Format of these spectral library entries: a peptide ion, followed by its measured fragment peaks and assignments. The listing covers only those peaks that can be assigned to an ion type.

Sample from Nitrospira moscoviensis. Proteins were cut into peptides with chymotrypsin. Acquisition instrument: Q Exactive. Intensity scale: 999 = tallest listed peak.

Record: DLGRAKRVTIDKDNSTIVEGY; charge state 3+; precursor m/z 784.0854
182.082	999	y1
201.124	482	a2
229.119	602	b2
239.101	512	y2
286.142	165	b3
350.136	328	y3-H2O
368.146	103	y3
555.849	95	b10 2+
613.356	556	b11 2+
677.408	106	b12 2+
734.920	280	b13 2+
791.940	149	b14 2+
876.979	328	b16-H2O 2+
885.985	226	b16 2+
942.523	319	b17 2+
992.044	130	b18 2+
1056.576	169	b19 2+
1076.576	101	b20-NH3 2+
1225.701	110	b11
1226.701	151	b11 iso1
Reliability: 99%

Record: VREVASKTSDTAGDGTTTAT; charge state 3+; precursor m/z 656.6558
141.066	91	int(AS-H2O)
159.077	91	int(AS)
173.056	71	int(GD)
173.093	999	y2-H2O
189.087	79	int(TS)
191.103	317	y2
230.114	87	int(TAG)
239.151	159	b2-NH3
256.177	113	b2
274.140	348	y3-H2O
286.105	125	int(TSD-H2O)
304.116	83	int(TSD)
345.142	81	int(DTAG)
375.189	76	y4-H2O
385.220	136	b3
436.259	145	b8 2+
484.291	317	b4
527.334	86	a5
533.261	72	y6-H2O
537.284	196	b10 2+
555.326	464	b5
578.804	138	b11-H2O 2+
587.812	104	b11 2+
623.326	100	b12 2+
624.343	72	b6-H2O
642.358	431	b6
651.836	119	b13 2+
700.342	74	b14-H2O 2+
709.351	325	b14 2+
709.853	332	b14 2+ iso1
728.857	88	b15-H2O 2+
737.859	187	b15 2+
770.460	354	b7
779.384	195	b16-H2O 2+
1073.562	104	b10
Reliability: 99%